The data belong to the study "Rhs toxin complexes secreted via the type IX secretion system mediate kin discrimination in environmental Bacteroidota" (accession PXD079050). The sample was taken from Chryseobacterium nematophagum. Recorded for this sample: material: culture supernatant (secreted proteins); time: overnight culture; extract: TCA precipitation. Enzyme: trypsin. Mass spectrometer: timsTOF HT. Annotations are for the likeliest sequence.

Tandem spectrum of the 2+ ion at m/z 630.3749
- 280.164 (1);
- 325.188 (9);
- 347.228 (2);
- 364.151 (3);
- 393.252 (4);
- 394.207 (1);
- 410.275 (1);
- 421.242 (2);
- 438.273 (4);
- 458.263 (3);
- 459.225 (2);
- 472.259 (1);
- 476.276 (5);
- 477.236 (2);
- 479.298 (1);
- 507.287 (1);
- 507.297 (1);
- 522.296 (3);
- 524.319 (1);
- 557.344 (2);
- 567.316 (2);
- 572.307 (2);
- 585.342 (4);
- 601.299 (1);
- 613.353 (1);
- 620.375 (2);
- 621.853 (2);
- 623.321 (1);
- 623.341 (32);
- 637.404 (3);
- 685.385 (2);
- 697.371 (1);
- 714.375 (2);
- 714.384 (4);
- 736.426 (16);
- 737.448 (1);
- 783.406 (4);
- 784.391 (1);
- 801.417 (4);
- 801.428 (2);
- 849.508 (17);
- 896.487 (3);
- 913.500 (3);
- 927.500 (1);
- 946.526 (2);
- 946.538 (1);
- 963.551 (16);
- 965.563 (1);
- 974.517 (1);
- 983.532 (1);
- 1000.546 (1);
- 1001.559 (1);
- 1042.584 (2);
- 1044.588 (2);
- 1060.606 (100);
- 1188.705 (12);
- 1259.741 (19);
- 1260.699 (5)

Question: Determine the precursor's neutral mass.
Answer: 1258.735 Da, where the mass equals 2 times (m/z − 1.00728).

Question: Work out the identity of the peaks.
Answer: y3 +SIK (347.23); y4 +E (476.28); y5 +F (623.34); y6 +I (736.43); y7 +L (849.51); y8 +N (963.55); y9 +P (1060.61); y10 +K (1188.71); b5 (524.32); b6 +I (637.40); b9 +FES (1000.55); y4-18 (458.26); y8-17 (946.53); y9-18 (1042.58); y9-17^2 (522.30); b3-17 (280.16); b4-17 (394.21); b5-17 (507.30); b6-17 (620.38); b8-17 (896.49); precursor-17^2 (621.85); precursor (1259.74); PNL internal (325.19); FES internal (364.15); PNLI internal (438.27); IFES internal (477.24); PNLIF internal (585.34); PNLIFE internal (714.38)

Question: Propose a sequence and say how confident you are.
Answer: AKPNLIFESIK
Confidence: 99%

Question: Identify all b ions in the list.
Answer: b5, b6 and b9.